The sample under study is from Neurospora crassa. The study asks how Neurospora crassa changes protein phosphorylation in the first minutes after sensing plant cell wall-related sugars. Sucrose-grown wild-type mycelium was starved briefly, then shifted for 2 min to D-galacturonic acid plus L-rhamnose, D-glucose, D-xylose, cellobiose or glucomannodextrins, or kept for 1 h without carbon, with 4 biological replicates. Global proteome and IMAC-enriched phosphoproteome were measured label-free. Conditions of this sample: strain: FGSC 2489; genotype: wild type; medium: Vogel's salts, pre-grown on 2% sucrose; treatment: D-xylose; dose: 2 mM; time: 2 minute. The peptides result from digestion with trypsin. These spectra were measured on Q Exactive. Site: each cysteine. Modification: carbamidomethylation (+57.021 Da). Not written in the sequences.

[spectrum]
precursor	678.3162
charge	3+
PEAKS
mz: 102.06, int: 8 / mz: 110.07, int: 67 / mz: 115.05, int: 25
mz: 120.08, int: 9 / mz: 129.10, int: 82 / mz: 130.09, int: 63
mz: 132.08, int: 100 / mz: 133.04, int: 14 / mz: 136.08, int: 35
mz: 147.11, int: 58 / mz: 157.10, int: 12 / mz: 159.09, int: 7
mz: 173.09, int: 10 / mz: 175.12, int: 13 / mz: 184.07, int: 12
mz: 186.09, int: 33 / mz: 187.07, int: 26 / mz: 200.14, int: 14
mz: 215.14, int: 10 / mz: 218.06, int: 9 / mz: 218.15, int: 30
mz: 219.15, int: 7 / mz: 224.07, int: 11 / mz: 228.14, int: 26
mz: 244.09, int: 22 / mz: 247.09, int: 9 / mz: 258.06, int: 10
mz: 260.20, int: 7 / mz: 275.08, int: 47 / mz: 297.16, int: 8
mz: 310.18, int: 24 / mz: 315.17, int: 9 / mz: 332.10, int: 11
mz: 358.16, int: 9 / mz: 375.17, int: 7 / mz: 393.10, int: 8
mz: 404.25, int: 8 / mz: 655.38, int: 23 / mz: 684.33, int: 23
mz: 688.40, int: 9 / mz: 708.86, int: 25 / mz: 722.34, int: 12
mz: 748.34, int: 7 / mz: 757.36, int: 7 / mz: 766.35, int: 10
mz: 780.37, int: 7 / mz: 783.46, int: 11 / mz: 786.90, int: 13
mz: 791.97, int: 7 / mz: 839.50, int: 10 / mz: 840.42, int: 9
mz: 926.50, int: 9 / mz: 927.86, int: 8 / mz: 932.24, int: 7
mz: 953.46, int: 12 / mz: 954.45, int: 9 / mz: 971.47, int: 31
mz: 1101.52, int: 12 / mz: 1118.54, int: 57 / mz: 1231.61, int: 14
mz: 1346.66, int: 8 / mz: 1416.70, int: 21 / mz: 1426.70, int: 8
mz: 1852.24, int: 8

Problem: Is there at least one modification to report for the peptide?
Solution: No, nothing to report.

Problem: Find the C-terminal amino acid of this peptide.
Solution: Lysine [K].

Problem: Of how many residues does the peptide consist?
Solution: Residues: 17.

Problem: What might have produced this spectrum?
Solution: NCGEGVANIFMRPYNYK - 99%

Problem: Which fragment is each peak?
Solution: 147.11 (y1+), 310.18 (y2+), 684.33 (y5+), 971.47 (y7+), 1118.54 (y8+), 1231.61 (y9+), 1416.70 (y11+), 708.86 (y11++), 786.90 (y13++), 275.08 (b2+), 332.10 (b3+), 129.10 (y1-H2O+), 130.09 (y1-NH3+), 954.45 (y7-NH3+), 1101.52 (y8-NH3+), 258.06 (b2-NH3+), 247.09 (a2+), 244.09 (GEG internal), 375.17 (PYN internal), 102.06 (imm E), 120.08 (imm F), 133.04 (imm C(cam)), 136.08 (imm Y)

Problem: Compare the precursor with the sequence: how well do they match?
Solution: By calculation the m/z is 678.3171, which means an error of -1.3 ppm.

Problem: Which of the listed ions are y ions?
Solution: y1, y2, y5, y7, y8, y9, y11 and y13.

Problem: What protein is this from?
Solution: UDP-galactopyranose mutase (NCU01824, Q1K582), residues 147 to 163.

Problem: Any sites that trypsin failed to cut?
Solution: There are none.